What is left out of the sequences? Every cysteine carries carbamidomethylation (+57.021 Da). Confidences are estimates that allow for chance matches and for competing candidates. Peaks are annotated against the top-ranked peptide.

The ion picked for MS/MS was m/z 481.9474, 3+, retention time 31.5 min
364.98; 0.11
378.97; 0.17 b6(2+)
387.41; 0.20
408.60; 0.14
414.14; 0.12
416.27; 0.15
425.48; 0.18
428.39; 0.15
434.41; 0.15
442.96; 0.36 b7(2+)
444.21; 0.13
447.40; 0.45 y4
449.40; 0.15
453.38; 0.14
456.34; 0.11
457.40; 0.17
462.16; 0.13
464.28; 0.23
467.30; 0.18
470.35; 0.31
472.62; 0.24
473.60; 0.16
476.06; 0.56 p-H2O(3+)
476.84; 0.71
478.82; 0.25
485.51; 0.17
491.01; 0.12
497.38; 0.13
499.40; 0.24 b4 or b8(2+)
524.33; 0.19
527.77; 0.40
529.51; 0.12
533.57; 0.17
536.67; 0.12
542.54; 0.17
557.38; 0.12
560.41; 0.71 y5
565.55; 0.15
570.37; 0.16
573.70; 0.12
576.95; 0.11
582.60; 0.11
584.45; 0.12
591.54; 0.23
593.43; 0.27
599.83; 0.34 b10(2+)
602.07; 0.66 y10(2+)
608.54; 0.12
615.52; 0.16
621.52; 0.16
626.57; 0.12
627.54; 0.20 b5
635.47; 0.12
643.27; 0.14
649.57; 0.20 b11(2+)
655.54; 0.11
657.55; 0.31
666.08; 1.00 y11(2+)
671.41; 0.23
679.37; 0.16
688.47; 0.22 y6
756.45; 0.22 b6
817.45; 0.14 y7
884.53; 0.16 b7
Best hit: LKRTQEQISNVK, near certain, 99%
PTMs: none; Precursor error: -0.1 ppm; Intensity explained: 39%; Backbone bonds with an ion: 8 of 11; Protein: Nebulette isoform X10 (NEBL, A0ABM5GNG1); Protein positions: 110-121; Protein's organism: Pogona vitticeps; Precursor neutral mass: 1442.820 Da

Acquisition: Species: Pogona vitticeps. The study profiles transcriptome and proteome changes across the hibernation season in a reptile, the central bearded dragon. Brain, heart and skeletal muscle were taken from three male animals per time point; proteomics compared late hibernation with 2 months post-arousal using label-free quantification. Digestion protease: trypsin. Note that the instrument was Orbitrap Fusion Lumos. The fragment scans are low resolution (about ±0.5 m/z).